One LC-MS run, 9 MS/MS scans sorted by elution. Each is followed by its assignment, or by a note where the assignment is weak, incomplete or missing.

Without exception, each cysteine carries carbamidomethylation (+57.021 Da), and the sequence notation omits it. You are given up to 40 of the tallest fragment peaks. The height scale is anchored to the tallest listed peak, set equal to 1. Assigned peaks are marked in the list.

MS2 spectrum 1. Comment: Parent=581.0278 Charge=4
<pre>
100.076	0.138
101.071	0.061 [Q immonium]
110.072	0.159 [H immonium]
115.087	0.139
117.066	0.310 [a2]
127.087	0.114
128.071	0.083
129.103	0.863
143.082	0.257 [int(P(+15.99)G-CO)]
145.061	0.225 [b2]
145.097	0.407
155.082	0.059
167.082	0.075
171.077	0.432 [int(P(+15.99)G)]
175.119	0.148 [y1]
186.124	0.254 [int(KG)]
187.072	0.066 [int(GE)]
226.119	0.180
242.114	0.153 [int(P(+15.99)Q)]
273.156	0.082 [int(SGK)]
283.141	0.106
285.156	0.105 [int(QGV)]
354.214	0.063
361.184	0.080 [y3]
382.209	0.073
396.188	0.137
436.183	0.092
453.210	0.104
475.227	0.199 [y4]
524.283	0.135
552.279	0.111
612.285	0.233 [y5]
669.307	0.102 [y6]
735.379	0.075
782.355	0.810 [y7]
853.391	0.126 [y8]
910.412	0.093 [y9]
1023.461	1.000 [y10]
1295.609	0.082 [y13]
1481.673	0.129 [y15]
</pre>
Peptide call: GSP(+15.99)GP(+15.99)QGVKGESGKP(+15.99)GAP(+15.99)GHNGER
Certainty: 60%
Next best: something unlisted, 40%

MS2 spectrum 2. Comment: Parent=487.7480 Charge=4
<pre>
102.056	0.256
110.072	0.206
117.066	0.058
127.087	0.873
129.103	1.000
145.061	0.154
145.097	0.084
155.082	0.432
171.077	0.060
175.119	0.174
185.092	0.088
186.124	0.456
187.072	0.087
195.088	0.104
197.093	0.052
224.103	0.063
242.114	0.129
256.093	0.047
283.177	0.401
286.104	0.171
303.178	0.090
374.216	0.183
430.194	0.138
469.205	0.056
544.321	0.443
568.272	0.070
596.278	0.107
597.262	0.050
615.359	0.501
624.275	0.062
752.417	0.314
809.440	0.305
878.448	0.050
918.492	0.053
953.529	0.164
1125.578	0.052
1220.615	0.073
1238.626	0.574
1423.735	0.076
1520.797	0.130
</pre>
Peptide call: no peptide assigned

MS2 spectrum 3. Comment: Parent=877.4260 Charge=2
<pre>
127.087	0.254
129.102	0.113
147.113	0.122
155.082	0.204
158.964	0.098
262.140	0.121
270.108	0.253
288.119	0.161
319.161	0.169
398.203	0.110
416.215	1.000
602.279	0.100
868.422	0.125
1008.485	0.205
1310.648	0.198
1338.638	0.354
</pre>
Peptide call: no reliable match

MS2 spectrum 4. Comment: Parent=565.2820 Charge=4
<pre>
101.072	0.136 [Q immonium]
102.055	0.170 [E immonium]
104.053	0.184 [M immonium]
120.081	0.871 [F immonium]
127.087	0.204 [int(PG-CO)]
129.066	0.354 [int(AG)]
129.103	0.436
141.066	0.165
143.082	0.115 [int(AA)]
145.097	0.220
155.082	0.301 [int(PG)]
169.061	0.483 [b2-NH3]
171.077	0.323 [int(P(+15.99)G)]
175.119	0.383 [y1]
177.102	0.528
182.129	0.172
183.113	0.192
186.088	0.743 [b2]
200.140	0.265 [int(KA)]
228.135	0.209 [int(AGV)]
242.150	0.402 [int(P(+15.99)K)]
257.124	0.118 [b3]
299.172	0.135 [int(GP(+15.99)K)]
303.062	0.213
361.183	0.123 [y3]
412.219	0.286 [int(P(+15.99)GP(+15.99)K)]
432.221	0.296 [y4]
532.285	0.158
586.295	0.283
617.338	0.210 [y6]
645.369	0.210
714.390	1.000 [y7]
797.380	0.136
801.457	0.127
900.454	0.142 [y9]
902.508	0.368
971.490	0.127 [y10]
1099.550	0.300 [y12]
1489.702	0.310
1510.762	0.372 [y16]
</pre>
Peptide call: GQAGVMGFP(+15.99)GP(+15.99)KGAAGEPGKAGER
Certainty: 30%
Next best: GQAGVM(+15.99)GFP(+15.99)GPKGAAGEPGKAGER, 10%; something unlisted, 60%
The fragments leave the site open.

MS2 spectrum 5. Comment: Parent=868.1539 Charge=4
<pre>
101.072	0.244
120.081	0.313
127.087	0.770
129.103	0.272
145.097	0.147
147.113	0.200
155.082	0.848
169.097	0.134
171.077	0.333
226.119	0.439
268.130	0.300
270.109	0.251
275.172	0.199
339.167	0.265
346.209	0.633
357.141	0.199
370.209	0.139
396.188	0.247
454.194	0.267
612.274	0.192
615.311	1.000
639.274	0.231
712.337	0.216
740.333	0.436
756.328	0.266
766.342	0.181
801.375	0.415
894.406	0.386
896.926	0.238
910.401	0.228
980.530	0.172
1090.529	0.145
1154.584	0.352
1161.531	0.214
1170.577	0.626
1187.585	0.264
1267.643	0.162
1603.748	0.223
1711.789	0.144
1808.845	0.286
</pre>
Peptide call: no peptide assigned

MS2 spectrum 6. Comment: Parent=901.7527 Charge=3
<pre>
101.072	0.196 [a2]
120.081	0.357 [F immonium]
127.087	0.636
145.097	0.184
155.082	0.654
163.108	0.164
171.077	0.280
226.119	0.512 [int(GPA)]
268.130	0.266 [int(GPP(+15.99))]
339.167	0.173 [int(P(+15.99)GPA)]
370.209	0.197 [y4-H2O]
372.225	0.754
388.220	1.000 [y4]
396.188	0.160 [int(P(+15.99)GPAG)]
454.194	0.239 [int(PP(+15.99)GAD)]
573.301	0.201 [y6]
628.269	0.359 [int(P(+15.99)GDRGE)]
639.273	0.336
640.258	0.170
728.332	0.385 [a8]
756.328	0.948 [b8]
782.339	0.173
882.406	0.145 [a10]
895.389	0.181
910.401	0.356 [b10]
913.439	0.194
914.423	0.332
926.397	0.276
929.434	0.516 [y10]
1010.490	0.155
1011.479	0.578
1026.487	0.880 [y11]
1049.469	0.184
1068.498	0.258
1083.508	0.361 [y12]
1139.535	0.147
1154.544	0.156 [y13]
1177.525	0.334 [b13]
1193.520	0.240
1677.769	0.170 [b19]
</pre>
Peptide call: GAP(+15.99)GDRGEPGPP(+15.99)GPAGFAGPP(+15.99)GADGQP(+15.99)GAK
Certainty: 25%
Next best: GAP(+15.99)GDRGEP(+15.99)GPPGPAGFAGPP(+15.99)GADGQP(+15.99)GAK, 10%; something unlisted, 65%
The fragments leave the site open.

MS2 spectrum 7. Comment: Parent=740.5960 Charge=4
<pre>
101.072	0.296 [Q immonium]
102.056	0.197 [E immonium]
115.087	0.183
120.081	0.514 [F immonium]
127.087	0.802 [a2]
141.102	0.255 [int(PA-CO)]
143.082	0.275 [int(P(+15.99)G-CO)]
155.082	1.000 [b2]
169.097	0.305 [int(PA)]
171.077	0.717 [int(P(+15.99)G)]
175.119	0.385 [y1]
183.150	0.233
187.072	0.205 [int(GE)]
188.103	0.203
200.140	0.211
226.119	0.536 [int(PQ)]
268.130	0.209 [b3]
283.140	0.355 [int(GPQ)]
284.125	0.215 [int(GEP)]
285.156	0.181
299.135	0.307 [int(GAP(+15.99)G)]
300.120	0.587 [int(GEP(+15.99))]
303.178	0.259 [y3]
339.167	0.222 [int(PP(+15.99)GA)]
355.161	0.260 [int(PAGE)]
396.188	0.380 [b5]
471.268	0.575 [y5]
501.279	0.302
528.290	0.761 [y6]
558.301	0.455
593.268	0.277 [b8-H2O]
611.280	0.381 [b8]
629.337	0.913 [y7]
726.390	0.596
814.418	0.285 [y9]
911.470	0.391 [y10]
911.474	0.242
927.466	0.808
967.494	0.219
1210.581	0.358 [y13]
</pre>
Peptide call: GPP(+15.99)GASGAP(+15.99)GPQGFQGPAGEP(+15.99)GEPGQTGPAGAR
Certainty: 15%
Next best: GPP(+15.99)GASGAP(+15.99)GPQGFQGPAGEPGEP(+15.99)GQTGPAGAR, 15%; something unlisted, 70%
The fragments leave the site open.

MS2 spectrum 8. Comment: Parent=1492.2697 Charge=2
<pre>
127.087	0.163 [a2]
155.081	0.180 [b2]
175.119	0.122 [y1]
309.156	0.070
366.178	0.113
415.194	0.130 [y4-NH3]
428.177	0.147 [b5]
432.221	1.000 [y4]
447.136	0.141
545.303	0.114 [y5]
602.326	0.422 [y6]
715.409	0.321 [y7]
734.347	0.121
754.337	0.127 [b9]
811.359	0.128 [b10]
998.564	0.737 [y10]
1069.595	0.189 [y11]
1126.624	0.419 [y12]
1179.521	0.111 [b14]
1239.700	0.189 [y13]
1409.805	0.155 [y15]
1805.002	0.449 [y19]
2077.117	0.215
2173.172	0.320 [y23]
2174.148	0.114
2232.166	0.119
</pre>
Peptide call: GPSGEPGTAGPP(+15.99)GTP(+15.99)GPQGLLGAP(+15.99)GILGLP(+15.99)GSR
Certainty: 35%
Next best: something unlisted, 65%

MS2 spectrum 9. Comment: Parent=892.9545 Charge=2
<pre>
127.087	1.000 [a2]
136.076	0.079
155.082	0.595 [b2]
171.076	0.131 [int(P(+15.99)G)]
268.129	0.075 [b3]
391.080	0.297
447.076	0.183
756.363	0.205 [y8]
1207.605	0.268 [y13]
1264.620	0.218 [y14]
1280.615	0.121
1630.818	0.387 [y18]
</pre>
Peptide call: GPP(+15.99)GPVGPP(+15.99)GLAGPPGESGR
Certainty: 35%
Next best: something unlisted, 65%

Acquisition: Taxon: Equus caballus. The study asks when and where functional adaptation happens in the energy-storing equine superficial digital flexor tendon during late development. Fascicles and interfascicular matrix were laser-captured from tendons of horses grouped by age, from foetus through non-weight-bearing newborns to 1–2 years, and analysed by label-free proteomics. The sample: material: superficial digital flexor tendon fascicles; time: 1-2 years. enzyme=trypsin. Which instrument? Q Exactive.